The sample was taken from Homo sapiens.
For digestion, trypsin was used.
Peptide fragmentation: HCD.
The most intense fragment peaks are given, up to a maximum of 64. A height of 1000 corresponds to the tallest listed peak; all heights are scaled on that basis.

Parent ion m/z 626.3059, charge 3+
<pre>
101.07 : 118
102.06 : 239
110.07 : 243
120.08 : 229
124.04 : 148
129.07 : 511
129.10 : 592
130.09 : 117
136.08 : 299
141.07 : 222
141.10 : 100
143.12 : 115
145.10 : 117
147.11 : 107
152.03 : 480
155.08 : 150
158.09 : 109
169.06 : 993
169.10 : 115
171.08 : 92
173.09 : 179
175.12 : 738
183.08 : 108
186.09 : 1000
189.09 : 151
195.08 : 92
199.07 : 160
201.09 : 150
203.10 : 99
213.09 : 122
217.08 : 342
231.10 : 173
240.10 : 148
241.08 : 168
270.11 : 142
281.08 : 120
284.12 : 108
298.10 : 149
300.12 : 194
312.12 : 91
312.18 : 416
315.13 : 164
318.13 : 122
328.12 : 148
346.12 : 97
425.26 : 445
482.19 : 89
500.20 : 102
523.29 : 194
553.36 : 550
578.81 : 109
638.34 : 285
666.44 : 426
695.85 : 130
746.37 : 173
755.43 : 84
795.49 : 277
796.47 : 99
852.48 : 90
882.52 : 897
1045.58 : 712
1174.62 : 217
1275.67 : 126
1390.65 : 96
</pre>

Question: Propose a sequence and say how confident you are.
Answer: GQEATDTEYSEIKIHR
Probability correct: 99%

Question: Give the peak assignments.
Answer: 186.09 b2; 169.06 b2-NH3; 882.52 y7; 175.12 y1; 1045.58 y8; 553.36 y4; 425.26 y3; 666.44 y5; 312.18 y2; 217.08 int. TD; 136.08 Y immonium; 638.34 y10^2+; 795.49 y6; 110.07 H immonium; 102.06 E immonium; 1174.62 y9; 523.29 y8^2+; 300.12 int. TDT-H2O; 173.09 int. AT; 231.10 int. TE; 746.37 y12^2+; 315.13 b3; 199.07 int. TD-H2O; 189.09 int. TD-CO; 155.08 int. AT-H2O; 201.09 int. EA; 298.10 b3-NH3; 328.12 int. DTE-H2O; 695.85 y11^2+; 1275.67 y10; 213.09 int. TE-H2O; 318.13 int. TDT; 101.07 Q immonium; 145.10 int. AT-CO; 578.81 y9-H2O^2+; 158.09 a2; 183.08 int. EA-H2O; 203.10 int. TE-CO; 346.12 int. DTE

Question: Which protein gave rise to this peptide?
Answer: Sialic acid-binding Ig-like lectin 9 (SIGLEC9, Q9Y336), residues 448 to 463.

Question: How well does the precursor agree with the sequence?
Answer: Calculated m/z 626.3060 implies an error of -0.2 ppm.